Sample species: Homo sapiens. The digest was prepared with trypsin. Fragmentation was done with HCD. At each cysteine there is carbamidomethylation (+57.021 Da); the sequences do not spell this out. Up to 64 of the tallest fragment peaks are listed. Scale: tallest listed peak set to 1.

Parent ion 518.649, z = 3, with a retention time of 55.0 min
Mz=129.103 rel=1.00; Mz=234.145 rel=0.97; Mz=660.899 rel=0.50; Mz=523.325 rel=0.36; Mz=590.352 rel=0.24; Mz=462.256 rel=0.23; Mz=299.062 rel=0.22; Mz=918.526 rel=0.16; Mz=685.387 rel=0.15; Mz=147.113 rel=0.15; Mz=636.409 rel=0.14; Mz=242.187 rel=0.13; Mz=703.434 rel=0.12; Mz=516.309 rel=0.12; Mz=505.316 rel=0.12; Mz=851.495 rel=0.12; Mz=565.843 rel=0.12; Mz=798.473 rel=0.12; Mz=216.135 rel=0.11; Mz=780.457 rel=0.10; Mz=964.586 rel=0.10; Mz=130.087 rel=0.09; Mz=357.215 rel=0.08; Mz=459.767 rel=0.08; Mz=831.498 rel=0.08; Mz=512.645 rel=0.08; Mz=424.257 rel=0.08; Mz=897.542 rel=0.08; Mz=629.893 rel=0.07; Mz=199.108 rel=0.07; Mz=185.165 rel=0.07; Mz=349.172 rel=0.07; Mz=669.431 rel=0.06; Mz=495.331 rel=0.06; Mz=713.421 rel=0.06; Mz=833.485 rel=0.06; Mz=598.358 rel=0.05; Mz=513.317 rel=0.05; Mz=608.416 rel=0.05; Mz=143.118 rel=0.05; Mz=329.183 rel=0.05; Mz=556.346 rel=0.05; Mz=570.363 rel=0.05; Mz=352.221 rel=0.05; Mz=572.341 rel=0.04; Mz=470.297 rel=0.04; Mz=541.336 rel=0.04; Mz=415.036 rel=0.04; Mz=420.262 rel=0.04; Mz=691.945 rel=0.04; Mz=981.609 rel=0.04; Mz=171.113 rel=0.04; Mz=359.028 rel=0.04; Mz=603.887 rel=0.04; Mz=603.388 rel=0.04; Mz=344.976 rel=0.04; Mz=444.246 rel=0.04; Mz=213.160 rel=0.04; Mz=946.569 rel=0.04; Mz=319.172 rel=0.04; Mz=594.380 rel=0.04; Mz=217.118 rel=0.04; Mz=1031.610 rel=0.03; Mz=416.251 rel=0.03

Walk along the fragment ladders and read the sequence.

Precursor: m/z 518.649; charge: 3+; neutral mass: 1552.925 Da.

y series (read from the C-terminus; start 19.018, water plus a proton):
y1 147.113: +128.095 = K
y2 234.145: +87.032 = S
y3 349.172: +115.027 = D
y4 462.256: +113.084 = L/I
y5 590.352: +128.096 = K
y6 703.434: +113.082 = L/I
y ion 831.498: +128.064 = a gap that fits Q, or A + G (order open)
y ion 918.526: +87.028 = S
y ion 1031.610: +113.084 = L/I
Whole peptide (MH+) minus the last y ion: 522.32 = unidentified residues

b ions in order from the N-terminus, measured from a proton (1.007):
b ion 424.257: +423.250 = unidentified residues
b ion 523.325: +99.068 = V
b ion 636.409: +113.084 = L/I
b ion 780.457: +144.048 = a gap that fits G + S (order open)
b ion 851.495: +71.038 = A
b ion 964.586: +113.091 = L/I

Across the two ladders, b 780.457 to the complement of y 831.498: 57.02 = G

The steps fix (423.250 Da)VLSGALKLDSK, where a mass stands for residues that they leave open. Read L as L or I.

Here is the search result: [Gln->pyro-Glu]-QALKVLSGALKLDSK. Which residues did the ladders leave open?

The gap of 423.250 is [Gln->pyro-Glu]-QALK, calculated 423.248.
The peptide's calculated mass is 1552.919 Da.

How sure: confident, 99%
Assigned peaks: {"147.11": "y1", "234.15": "y2", "349.17": "y3", "462.26": "y4", "590.35": "y5", "703.43": "y6", "352.22": "y6++", "831.50": "y8", "416.25": "y8++", "918.53": "y9", "459.77": "y9++", "1031.61": "y10", "516.31": "y10++", "565.84": "y11++", "629.89": "y12++", "420.26": "y12+++", "424.26": "b4", "523.33": "b5", "636.41": "b6", "780.46": "b8", "851.50": "b9", "964.59": "b10", "603.39": "b12++", "660.90": "b13++", "129.10": "y1-H2O", "130.09": "y1-NH3", "216.14": "y2-H2O", "217.12": "y2-NH3", "444.25": "y4-H2O", "572.34": "y5-H2O", "505.32": "b5-H2O", "833.49": "b9-H2O", "946.57": "b10-H2O", "594.38": "b12-H2O++", "495.33": "a5", "608.42": "a6", "512.65": "precursor-H2O+++", "185.17": "VL-CO internal", "213.16": "VL internal", "242.19": "LK internal", "329.18": "LSGA internal", "357.22": "KLD internal", "470.30": "LKLD internal", "603.89": "b12++ 13C"}